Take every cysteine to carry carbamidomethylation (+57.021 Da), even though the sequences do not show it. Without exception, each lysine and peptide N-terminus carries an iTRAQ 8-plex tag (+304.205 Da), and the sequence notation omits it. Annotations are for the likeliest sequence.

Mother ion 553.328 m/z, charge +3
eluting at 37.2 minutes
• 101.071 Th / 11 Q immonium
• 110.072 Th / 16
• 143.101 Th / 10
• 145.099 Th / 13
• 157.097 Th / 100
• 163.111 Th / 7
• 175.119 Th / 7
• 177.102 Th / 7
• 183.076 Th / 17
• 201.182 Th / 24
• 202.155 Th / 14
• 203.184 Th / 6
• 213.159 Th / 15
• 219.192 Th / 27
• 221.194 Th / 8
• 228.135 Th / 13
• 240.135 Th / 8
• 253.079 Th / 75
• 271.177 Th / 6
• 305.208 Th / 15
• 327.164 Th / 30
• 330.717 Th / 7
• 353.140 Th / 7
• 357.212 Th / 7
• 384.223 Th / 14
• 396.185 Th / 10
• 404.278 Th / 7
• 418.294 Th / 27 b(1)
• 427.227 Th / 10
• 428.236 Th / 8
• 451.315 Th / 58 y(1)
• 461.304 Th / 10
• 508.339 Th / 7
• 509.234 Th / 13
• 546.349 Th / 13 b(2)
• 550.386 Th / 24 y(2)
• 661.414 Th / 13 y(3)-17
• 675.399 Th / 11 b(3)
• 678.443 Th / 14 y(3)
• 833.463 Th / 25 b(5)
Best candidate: LQETGFQVK (confident, 99%)
PTMs: only the fixed ones
Explained intensity: 27%
Bond coverage: 7 of 8
Precursor neutral mass: 1656.962 Da

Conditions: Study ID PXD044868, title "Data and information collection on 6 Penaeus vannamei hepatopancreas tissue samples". The sample was sourced from Penaeus vannamei. Sample details: material: hepatopancreas; treatment: white spot syndrome virus infection; time: 12 h post infection. Digestion was done with trypsin. Acquisition instrument: Q Exactive HF.